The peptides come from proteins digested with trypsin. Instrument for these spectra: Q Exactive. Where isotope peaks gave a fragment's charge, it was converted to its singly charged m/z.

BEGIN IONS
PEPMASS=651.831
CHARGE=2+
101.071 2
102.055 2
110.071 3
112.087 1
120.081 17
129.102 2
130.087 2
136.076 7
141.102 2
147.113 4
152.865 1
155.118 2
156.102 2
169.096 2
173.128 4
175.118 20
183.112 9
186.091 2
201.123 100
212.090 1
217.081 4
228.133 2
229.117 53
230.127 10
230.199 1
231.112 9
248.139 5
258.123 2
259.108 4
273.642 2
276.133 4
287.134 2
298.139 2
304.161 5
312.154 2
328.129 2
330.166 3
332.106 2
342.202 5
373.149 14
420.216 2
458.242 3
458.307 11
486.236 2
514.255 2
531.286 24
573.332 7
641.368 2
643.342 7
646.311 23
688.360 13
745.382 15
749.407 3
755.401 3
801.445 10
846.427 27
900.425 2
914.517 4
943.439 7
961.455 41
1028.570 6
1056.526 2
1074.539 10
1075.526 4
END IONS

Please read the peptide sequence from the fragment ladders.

Precursor m/z = 651.831, charge = 2+, neutral mass = 1301.647 Da.

y fragments, read from the C-terminus, starting with one water and one proton (19.018):
y1 175.118: +156.100 = R
y2 304.161: +129.043 = E
y4 531.286: +227.125 = possibly A + R, or L/I + N, or Q + V
y5 646.311: +115.025 = D
y6 745.382: +99.071 = V
y7 846.427: +101.045 = T
y8 961.455: +115.028 = D
y9 1074.539: +113.084 = L/I
Intact peptide (MH+) less the final y ion: 228.12 = possibly D + L/I, or E + V

b series (read from the N-terminus; start 1.007, a proton):
b2 229.117: +228.110 = possibly D + L/I, or E + V, or M + P
b3 342.202: +113.085 = L/I

Reading, N- to C-terminus: {228.110}LDTVD{227.125}ER (unresolved stretches are given as masses). Mass does not tell L from I, so L stands for either.

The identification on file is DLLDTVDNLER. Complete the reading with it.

DL accounts for the 228.110 gap (calc. 228.111).
NL accounts for the 227.125 gap (calc. 227.127).
Whole peptide: calculated 1301.646 Da, measured 1301.647.

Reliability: 99%
What each peak is: 102.055 is Imm-E, 112.087 is Imm-R-NH3, 175.118 is y1, 201.123 is a2, 217.081 is internal-DT, 228.133 is internal-NL, 229.117 is b2, 287.134 is y2-NH3, 304.161 is y2, 312.154 is internal-LDT-H2O, 330.166 is internal-LDT, 342.202 is b3, 514.255 is y4-NH3, 531.286 is y4, 646.311 is y5, 745.382 is y6, 846.427 is y7, 943.439 is y8-H2O, 961.455 is y8, 1056.526 is y9-H2O, 1074.539 is y9